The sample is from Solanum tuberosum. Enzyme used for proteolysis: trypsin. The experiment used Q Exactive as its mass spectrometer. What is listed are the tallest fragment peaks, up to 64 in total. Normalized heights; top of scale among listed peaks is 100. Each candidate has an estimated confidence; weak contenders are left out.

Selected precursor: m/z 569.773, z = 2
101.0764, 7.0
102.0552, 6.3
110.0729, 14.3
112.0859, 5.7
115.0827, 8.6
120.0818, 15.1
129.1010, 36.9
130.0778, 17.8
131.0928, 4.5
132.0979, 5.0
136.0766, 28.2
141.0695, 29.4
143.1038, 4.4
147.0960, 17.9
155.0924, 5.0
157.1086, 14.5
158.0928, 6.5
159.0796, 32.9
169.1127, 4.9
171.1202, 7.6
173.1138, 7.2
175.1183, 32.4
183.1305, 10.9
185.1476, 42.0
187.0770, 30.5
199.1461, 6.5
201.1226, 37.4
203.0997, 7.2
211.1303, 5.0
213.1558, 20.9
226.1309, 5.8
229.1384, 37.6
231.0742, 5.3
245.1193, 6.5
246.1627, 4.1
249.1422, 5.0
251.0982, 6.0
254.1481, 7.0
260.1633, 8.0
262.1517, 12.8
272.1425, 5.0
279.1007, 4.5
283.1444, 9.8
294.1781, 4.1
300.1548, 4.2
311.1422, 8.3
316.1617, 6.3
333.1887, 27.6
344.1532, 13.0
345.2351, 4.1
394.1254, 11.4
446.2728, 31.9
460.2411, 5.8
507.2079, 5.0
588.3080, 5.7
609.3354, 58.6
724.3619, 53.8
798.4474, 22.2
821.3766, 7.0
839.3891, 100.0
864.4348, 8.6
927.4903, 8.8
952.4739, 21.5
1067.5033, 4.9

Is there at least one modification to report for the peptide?
No, none.

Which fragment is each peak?
- immonium R-NH3, 112.0859
- immonium Y, 136.0766
- y1-H2O, 157.1086
- y1-NH3, 158.0928
- y1, 175.1183
- y2, 262.1517
- b3, 300.1548
- y3-NH3, 316.1617
- y3, 333.1887
- int(DDY), 394.1254
- y4, 446.2728
- int(IDDY), 507.2079
- y5, 609.3354
- y6, 724.3619
- y7-H2O, 821.3766
- y7, 839.3891
- y8, 952.4739
- y9, 1067.5033

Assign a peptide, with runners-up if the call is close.
ADIDDYLASR (confidence 0.99)